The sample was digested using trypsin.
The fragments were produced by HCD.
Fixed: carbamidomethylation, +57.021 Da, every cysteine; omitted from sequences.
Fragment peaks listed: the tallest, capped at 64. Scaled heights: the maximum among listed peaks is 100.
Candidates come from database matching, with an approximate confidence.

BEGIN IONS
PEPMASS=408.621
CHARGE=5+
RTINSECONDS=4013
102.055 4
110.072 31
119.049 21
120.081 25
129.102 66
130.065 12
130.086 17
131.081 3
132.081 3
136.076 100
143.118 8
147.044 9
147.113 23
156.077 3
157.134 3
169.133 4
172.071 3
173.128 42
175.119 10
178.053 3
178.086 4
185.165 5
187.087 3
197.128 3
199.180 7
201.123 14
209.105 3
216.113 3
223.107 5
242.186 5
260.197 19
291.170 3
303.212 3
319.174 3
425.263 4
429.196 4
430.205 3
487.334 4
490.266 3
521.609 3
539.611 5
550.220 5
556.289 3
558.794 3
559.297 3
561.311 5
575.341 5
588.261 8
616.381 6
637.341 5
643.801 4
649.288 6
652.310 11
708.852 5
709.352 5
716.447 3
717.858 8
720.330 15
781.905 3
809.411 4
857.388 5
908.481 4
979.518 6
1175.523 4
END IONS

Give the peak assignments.
imm. H: 110.07
imm. F: 120.08
y1-H2O+: 129.10
y1-NH3+: 130.09
imm. Y: 136.08
y1+: 147.11
int. GN: 172.07
int. SL-CO: 173.13
int. SL: 201.12
int. HA: 209.11
a2+: 223.11
y2-H2O+: 242.19
y2+: 260.20
y8++: 490.27
y13+++: 521.61
int. YRDD: 550.22
y9++: 558.79
y14+++: 559.30
y12-H2O++: 708.85
y12-NH3++: 709.35
y12++: 717.86
y13++: 781.91
y6+: 809.41
y7+: 908.48
y8+: 979.52

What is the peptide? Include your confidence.
* YSLIKGNFHAVYRDDLK	0.99

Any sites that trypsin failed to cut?
2 missed: after K5 and R13.

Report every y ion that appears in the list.
y1, y2, y6, y7, y8, y9, y12, y13 and y14.

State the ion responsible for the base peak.
At m/z 136.076 the ion is imm. Y, which denotes the immonium ion of tyrosine.

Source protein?
Protein S100-A8 (S100A8, P05109), residues 19 to 35.